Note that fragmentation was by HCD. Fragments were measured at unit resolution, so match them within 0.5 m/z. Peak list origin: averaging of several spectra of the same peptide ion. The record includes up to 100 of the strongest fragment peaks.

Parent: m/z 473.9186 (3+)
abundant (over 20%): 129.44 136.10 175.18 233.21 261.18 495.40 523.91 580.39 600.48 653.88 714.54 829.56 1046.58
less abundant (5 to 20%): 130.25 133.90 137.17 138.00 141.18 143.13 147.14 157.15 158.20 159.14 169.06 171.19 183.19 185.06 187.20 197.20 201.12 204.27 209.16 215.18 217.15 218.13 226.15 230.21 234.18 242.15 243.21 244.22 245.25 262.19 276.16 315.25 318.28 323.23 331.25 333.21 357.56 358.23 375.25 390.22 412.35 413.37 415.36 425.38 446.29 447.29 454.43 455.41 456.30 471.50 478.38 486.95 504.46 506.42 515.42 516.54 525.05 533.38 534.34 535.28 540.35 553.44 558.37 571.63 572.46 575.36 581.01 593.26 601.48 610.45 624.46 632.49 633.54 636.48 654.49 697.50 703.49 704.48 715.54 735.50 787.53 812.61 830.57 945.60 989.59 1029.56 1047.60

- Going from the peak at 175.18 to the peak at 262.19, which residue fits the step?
  They sit 87.01 apart, and that matches serine (S) (residue mass 87.03).

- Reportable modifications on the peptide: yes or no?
  Yes, specifically carbamidomethylation on C5.

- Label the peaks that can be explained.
  233.21 a2+, 523.91 y9++, 1046.58 y9+, 714.54 y6+, 829.56 y7+, 495.40 y8++, 261.18 b2+, 653.88 y11++, 175.18 y1+, 600.48 y5+, 262.19 y2+, 1047.60 y9+ 13C, 375.25 y3+, 830.57 y7+ 13C, 413.37 b4-H2O+, 715.54 y6+ 13C, 989.59 y8+, 1029.56 y9-NH3+, 697.50 y6-NH3+, 454.43 y4-H2O+, 157.15 y1-H2O+, 415.36 y7++, 601.48 y5+ 13C

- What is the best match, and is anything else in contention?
  IFLGC[Carbamidomethyl]DNKPLSR (very high)